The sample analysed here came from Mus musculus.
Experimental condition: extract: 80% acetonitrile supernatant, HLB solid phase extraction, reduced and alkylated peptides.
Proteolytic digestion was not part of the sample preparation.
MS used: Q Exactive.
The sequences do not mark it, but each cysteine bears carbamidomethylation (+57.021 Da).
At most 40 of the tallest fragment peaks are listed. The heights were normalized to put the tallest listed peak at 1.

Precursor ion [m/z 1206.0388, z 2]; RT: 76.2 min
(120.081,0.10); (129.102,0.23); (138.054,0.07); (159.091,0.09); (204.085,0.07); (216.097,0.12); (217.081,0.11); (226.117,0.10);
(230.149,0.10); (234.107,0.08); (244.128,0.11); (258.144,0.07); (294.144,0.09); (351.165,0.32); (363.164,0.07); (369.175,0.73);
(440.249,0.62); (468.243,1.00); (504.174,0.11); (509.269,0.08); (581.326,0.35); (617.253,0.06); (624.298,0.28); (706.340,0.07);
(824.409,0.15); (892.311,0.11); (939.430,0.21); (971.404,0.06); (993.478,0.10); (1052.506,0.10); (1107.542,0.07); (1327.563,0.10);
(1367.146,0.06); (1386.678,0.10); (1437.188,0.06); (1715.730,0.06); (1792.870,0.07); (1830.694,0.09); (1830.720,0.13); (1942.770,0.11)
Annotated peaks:
- immonium F, 120.081
- y(2)-H2O, 216.097
- y(2)-NH3, 217.081
- y(2), 234.107
- DK internal, 244.128
- VTG internal, 258.144
- b(3)-H2O, 294.144
- b(4)-H2O, 351.165
- y(3)-H2O, 363.164
- b(4), 369.175
- a(5), 440.249
- b(5), 468.243
- LDDC internal, 504.174
- y(4), 509.269
- b(6), 581.326
- y(5), 624.298
- y(7), 824.409
- y(8), 939.430
- b(9), 971.404
- y(9), 1052.506
- y(11), 1327.563
- y(14), 1715.730
- y(15), 1830.720
Suggested sequence: [Gln->pyro-Glu]-QVTGVLDDCLCDIDSIDKFNT
Confidence: 0.99
Modified residues: cyclisation to pyroglutamate on the N-terminus
Precursor mass error: -1.6 ppm
Bonds covered: 12 of 20
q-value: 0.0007
Organism: Mus musculus
Neutral mass: 2410.063 Da